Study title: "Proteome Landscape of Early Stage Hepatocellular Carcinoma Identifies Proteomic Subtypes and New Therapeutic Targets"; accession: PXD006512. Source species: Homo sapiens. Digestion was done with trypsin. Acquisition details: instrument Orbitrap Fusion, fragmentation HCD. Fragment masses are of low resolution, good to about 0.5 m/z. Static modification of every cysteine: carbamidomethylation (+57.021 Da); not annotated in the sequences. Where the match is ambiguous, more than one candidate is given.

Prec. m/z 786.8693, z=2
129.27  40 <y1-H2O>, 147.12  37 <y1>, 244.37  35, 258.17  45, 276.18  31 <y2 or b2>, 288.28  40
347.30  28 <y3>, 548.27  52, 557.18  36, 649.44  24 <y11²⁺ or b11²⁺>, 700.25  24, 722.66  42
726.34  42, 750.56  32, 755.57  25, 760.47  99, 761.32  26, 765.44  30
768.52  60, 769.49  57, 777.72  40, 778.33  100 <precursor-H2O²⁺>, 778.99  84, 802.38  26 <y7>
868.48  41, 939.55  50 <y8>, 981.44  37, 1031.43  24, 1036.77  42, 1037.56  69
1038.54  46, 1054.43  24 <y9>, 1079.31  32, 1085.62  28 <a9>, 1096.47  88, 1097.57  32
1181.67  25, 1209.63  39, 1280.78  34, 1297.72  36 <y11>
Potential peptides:
- QFDQDHNLDLAEK: confident, 99%
Modified residues: none | Chemical formula: C67H101N19O25 | Theoretical neutral mass: 1571.7216 Da | Explained intensity: 25% | Source protein: Rho GTPase-activating protein 35 (ARHGAP35, Q9NRY4) | Protein's organism: Homo sapiens | Neutral mass: 1571.724 Da